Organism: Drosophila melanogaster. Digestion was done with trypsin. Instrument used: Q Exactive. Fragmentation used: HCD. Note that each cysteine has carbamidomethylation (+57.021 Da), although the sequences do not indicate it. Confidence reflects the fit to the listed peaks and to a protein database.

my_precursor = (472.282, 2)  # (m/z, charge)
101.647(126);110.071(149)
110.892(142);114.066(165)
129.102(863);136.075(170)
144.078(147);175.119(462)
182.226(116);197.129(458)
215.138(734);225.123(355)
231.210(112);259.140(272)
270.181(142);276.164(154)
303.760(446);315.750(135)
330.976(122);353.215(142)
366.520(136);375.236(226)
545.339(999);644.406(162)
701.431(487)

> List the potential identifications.
ELGVGLVTR, probability 0.99

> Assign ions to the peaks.
175.119 [y1], 215.138 [a2], 225.123 [b2-H2O], 259.140 [y2-NH3], 270.181 [internal LGV], 276.164 [y2], 375.236 [y3], 545.339 [y5], 644.406 [y6], 701.431 [y7]

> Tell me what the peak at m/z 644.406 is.
m/z 644.406 is identified as y6, representing the last 6 residues (VGLVTR), charge 1+.

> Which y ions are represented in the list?
y1, y2, y3, y5, y6 and y7.

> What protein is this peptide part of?
Fatty acid-binding protein, muscle (fabp, Q8INK3), residues 22 to 30.

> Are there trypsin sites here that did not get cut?
Missed cleavages: none.